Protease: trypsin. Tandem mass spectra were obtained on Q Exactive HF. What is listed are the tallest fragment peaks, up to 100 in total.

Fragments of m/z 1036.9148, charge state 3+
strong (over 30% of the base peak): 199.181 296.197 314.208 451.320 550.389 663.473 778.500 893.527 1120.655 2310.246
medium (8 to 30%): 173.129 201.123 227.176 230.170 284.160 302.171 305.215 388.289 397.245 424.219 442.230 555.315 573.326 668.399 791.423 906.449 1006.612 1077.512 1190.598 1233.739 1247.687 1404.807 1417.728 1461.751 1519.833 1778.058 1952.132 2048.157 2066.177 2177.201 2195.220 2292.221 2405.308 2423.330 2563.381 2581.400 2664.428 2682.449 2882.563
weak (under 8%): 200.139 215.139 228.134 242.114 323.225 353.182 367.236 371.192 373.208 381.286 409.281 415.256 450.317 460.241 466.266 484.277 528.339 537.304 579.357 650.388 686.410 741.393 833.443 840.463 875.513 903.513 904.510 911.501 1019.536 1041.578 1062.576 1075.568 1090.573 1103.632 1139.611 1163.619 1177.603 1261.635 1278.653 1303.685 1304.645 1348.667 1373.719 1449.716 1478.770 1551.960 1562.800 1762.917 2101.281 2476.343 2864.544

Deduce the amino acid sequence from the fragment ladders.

From precursor m/z 1036.9148 and charge 3+, the neutral mass comes to 3107.723 Da.

y ladder from the C-terminus, baseline water + proton = 19.018:
y1 451.320: +432.302 = K(+304.21)
y2 550.389: +99.069 = V
y3 663.473: +113.084 = L/I
y4 778.500: +115.027 = D
y5 893.527: +115.027 = D
y6 1006.612: +113.085 = L/I
y7 1120.655: +114.043 = N
y8 1233.739: +113.084 = L/I
y10 1404.807: +171.068 = possibly G + N
y11 1519.833: +115.026 = D
y12 1952.132: +432.299 = K(+304.21)
y13 2066.177: +114.045 = N
y14 2195.220: +129.043 = E
y15 2310.246: +115.026 = D
y16 2423.330: +113.084 = L/I
y18 2581.400: +158.070 = possibly A + S, or G + T
y19 2682.449: +101.049 = T
y21 2882.563: +200.114 = possibly L/I + S, or T + V
From the last y ion up to MH+: 226.17 = a mass that would fit L/I + L/I

b ions, from the N-terminus, starting at a proton (1.007):
b2 227.176: +226.169 = a mass that would fit L/I + L/I
b3 314.208: +87.032 = S
b5 528.339: +214.131 = possibly L/I + T
b7 686.410: +158.071 = possibly A + S, or G + T

The complement of y 2682.449 lies 113.08 from b 314.208: L/I

These singly charged ions give only part of the sequence: [gap 226.169]SLT[gap 158.071]LDENK(tmtpro)D[gap 171.068]LNLDDLVK(tmtpro). Mass does not tell L from I, so L stands for either.

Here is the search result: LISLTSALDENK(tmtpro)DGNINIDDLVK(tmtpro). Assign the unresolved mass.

226.169 Da is LI, whose residues add up to 226.168.
158.071 Da is SA, whose residues add up to 158.069.
171.068 Da is GN, whose residues add up to 171.064.
The whole peptide comes to 3107.721 Da, against 3107.723 measured.

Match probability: 0.99
Peaks accounted for:
451.320  y1
550.389  y2
663.473  y3
778.500  y4
893.527  y5
1006.612  y6
1120.655  y7
1233.739  y8
1404.807  y10
1519.833  y11
1952.132  y12
2066.177  y13
2195.220  y14
2310.246  y15
2423.330  y16
1247.687  y17(2+)
2581.400  y18
2682.449  y19
2882.563  y21
227.176  b2
314.208  b3
528.339  b5
686.410  b7
875.513  y5-H2O
1103.632  y7-NH3
2048.157  y13-H2O
2177.201  y14-H2O
2292.221  y15-H2O
2405.308  y16-H2O
2476.343  y17-H2O
2563.381  y18-H2O
2664.428  y19-H2O
2864.544  y21-H2O
296.197  b3-H2O
409.281  b4-H2O
668.399  b7-H2O
199.181  a2
173.129  internal IS-CO
200.139  internal NI-CO
201.123  internal IS
215.139  internal LT
228.134  internal NI
284.160  internal SLT-H2O
302.171  internal SLT
373.208  internal LTSA
415.256  internal ISLT
791.423  internal DENK(tmtpro)
305.215  whole tag